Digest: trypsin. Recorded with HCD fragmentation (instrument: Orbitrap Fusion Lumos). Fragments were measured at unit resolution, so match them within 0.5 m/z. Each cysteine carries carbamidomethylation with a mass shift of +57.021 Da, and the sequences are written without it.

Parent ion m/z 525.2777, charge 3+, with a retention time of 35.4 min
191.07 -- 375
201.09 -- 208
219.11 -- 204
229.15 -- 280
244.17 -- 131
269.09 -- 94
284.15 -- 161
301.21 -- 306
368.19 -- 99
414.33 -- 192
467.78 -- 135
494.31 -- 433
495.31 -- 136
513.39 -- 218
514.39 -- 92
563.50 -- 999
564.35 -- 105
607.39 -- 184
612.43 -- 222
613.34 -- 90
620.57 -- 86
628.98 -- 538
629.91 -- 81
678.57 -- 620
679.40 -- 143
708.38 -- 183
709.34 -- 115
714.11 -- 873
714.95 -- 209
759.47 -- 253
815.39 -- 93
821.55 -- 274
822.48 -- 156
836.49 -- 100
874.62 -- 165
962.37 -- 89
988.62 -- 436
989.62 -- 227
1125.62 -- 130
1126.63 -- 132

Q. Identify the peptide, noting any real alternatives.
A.
  FAVMHNDFVVLGPK (prob. 99%)

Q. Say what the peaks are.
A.
191.07 → a_2+
201.09 → b_2-H2O+
219.11 → b_2+
244.17 → y_2+
284.15 → y_3-NH3+
301.21 → y_3+
414.33 → y_4+
513.39 → y_5+
514.39 → y_5+ M+1
563.50 → y_10++
612.43 → y_6+
613.34 → y_6+ M+1
628.98 → y_11++
678.57 → y_12++
714.11 → y_13++
759.47 → y_7+
815.39 → b_7+
874.62 → y_8+
962.37 → b_8+
988.62 → y_9+
989.62 → y_9+ M+1
1125.62 → y_10+

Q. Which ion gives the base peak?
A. m/z 563.50 is due to y_10++, that is, the last 10 residues (HNDFVVLGPK), charge 2+.

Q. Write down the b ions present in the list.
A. b2, b7 and b8.

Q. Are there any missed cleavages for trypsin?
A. Zero.